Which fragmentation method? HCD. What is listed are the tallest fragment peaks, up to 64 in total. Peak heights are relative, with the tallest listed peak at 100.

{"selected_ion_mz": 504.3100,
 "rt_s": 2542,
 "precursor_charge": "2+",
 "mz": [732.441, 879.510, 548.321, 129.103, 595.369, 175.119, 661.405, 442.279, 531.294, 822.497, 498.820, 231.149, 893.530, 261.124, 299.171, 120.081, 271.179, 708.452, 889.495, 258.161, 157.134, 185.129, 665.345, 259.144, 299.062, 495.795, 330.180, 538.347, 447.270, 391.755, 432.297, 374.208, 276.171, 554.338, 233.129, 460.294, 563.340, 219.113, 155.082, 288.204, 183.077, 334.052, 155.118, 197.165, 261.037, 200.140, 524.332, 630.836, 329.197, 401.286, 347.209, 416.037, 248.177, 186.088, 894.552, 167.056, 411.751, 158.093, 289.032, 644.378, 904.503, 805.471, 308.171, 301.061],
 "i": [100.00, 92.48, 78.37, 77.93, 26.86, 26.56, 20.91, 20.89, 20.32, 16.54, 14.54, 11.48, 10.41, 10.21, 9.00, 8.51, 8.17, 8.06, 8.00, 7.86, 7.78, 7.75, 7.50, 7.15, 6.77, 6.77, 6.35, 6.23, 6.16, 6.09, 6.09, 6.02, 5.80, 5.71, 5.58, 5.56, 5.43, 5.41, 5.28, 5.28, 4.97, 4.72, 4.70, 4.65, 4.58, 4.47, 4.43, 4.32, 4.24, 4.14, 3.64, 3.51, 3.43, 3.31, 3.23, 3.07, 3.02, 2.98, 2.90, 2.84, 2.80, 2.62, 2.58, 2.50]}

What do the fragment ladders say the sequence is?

Charge 2+ and m/z 504.3100 put the neutral mass of the precursor at 1006.605 Da.

y series, reading in from the C-terminus, initial value water plus a proton (19.018):
y1 175.119: +156.101 = R
y2 288.204: +113.085 = L/I
y4 548.321: +260.117 = maybe L/I + M(+15.99), or P + Y; order not shown
y5 661.405: +113.084 = L/I
y6 732.441: +71.036 = A
y7 879.510: +147.069 = F
Subtract the last y ion from the whole peptide (MH+): 128.10 = K

b series (read from the N-terminus; start 1.007, a proton):
b2 276.171: +275.164 = maybe F + K; order not shown
b3 347.209: +71.038 = A
b4 460.294: +113.085 = L/I

These singly charged ions give only part of the sequence: KFAL<gap 260.117>LR. L is written for L/I.

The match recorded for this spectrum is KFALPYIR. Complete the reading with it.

260.117 = PY (calculated 260.116)
Its calculated mass is 1006.596 Da, and the precursor gives 1006.605.

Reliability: 0.90
Assignments:
732.441: y6
879.510: y7
548.321: y4
175.119: y1
661.405: y5
442.279: b4-H2O
531.294: y4-NH3
261.124: PY internal
120.081: imm(F)
271.179: y2-NH3
258.161: b2-H2O
157.134: AL-CO internal
185.129: AL internal
259.144: b2-NH3
495.795: p-NH3²⁺
330.180: b3-NH3
432.297: a4
374.208: LPY internal
276.171: b2
233.129: PY-CO internal
460.294: b4
219.113: FA internal
288.204: y2
329.197: b3-H2O
347.209: b3
248.177: a2
158.093: y1-NH3
644.378: y5-NH3